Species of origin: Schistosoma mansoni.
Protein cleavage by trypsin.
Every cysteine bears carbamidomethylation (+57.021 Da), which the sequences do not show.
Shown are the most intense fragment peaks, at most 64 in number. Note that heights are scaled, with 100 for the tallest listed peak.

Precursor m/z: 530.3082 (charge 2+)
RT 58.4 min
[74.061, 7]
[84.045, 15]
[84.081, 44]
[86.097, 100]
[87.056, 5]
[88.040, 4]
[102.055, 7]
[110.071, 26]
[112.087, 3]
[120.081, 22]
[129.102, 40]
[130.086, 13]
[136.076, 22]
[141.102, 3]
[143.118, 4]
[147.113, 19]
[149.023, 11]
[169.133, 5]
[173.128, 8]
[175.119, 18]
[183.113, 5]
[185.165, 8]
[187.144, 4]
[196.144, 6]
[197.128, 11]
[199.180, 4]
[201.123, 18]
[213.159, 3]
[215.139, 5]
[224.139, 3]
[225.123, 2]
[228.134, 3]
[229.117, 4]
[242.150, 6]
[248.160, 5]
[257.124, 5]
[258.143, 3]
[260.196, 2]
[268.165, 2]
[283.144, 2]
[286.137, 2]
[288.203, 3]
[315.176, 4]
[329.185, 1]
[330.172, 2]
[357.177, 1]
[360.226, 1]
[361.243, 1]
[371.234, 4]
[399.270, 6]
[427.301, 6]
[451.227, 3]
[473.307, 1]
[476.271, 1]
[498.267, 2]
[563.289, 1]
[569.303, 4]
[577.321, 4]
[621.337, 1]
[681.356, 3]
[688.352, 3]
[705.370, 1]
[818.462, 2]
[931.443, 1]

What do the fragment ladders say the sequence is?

The uncharged mass of the precursor at m/z 530.3082 (2+) is 1058.602 Da.

y ladder, read from the C-terminal end, beginning with water plus a proton (19.018):
y1 147.113: +128.095 = K
y2 248.160: +101.047 = T
y3 361.243: +113.083 = L/I
y4 476.271: +115.028 = D
y5 577.321: +101.050 = T
y6 705.370: +128.049 = Q
y7 818.462: +113.092 = L/I
From the final y ion to the full peptide (MH+): 241.15 = maybe L/I + Q; order not shown

These steps get as far as <241.15>LQTDLTK, leaving the gaps open. L is written for L/I.

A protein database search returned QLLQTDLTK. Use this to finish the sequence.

QL accounts for the 241.15 gap (calc. 241.143).
Whole peptide: calculated 1058.597 Da, measured 1058.602.

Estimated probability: 0.99
Assignments:
immonium T: 74.061
immonium Q-NH3: 84.045
immonium K-NH3: 84.081
immonium L/I: 86.097
immonium D: 88.040
y1-H2O: 129.102
y1-NH3: 130.086
y1: 147.113
b2-H2O: 224.139
b2-NH3: 225.123
b2: 242.150
y2: 248.160
y3: 361.243
y4: 476.271
y5: 577.321
b6-H2O: 681.356
y6-NH3: 688.352
y6: 705.370
y7: 818.462